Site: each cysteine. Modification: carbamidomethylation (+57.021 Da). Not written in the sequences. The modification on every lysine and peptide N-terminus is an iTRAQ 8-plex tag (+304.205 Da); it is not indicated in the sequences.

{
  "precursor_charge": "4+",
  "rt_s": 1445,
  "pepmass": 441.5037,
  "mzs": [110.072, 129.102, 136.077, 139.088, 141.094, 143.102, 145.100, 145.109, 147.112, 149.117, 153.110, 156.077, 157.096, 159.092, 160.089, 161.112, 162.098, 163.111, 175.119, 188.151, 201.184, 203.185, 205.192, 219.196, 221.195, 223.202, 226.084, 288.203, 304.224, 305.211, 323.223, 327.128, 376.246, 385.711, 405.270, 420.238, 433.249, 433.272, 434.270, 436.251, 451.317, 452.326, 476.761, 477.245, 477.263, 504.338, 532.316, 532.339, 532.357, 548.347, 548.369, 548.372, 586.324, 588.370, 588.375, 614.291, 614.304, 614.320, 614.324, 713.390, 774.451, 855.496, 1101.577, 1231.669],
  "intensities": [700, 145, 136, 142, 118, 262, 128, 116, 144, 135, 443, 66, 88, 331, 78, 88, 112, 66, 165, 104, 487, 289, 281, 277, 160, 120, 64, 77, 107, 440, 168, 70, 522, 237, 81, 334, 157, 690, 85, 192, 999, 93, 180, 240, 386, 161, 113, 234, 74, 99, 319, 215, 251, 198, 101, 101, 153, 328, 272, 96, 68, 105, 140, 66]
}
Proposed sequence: AGVIQDTWHK
Confidence: 99%
Mods: only the fixed ones | Molecular formula: C66[13C]14H127N21[15N]2O21 | Intensity explained: 33% | Bond coverage: 6 of 9 | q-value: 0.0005
Explained peaks: 110.072 = imm(H), 159.092 = imm(W), 305.211 = intact tag, 376.246 = b1, 405.270 = a2, 433.272 = b2, 451.317 = y1, 504.338 = a3, 532.339 = b3, 588.375 = y2, 774.451 = y3, 1231.669 = y7

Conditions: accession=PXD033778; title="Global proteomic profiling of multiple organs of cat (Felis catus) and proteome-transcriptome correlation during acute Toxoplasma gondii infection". The sample was prepared from Felis catus. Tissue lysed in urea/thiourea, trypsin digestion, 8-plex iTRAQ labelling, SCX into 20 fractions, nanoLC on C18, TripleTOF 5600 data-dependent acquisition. Conditions of this sample: time: 7 days post-infection. The proteins had been digested by trypsin. The instrument used was TripleTOF 5600.